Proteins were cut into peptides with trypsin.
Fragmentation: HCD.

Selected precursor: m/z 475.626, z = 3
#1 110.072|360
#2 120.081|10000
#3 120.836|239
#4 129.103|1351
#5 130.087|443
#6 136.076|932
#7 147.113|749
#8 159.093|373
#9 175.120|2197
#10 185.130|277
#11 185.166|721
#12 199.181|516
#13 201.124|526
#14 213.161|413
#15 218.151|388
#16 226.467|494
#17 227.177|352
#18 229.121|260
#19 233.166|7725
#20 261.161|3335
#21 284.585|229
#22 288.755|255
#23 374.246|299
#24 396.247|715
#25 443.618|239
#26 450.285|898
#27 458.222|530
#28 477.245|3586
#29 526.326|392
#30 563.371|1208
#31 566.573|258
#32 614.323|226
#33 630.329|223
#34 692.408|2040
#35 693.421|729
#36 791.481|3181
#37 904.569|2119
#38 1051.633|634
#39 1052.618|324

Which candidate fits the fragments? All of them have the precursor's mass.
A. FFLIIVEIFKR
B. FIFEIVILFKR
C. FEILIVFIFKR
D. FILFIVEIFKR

Answer: D

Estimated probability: 0.99
Annotation:
immonium F: 120.081
y1: 175.120
internal IV-CO: 185.166
internal IL-CO: 199.181
internal VE-CO: 201.124
internal IV: 213.161
internal IL: 227.177
internal VE: 229.121
a2: 233.166
b2: 261.161
b3: 374.246
y6^2+: 396.247
y3: 450.285
y8^2+: 526.326
y4: 563.371
y5: 692.408
y6: 791.481
y7: 904.569
y8: 1051.633